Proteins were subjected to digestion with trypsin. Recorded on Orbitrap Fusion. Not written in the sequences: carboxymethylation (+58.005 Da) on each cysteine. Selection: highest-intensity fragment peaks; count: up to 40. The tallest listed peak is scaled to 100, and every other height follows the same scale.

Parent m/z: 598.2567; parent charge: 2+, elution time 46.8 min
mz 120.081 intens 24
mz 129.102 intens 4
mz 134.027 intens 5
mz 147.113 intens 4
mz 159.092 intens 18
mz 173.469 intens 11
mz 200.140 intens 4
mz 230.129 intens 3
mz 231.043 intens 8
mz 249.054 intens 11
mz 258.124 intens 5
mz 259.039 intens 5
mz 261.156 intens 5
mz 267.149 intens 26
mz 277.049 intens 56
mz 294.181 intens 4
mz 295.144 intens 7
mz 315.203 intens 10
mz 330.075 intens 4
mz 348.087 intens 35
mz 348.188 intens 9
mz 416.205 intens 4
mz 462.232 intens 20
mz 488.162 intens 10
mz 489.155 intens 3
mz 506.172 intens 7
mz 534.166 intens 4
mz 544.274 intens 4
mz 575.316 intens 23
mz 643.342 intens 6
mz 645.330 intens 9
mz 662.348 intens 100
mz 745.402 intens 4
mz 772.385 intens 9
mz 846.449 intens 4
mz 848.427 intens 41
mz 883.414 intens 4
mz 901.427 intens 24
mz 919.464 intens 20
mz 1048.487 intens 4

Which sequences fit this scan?
CDAWSINSGGK 99%

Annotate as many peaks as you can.
129.102 (y1-H2O), 134.027 (a1), 147.113 (y1), 159.092 (Imm-W), 230.129 (internal AW-CO), 249.054 (a2), 258.124 (internal AW), 259.039 (b2-H2O), 261.156 (y3), 277.049 (b2), 330.075 (b3-H2O), 348.087 (b3), 348.188 (y4), 416.205 (y8-NH3(2+)), 462.232 (y5), 506.172 (a4), 534.166 (b4), 575.316 (y6), 662.348 (y7), 848.427 (y8), 919.464 (y9)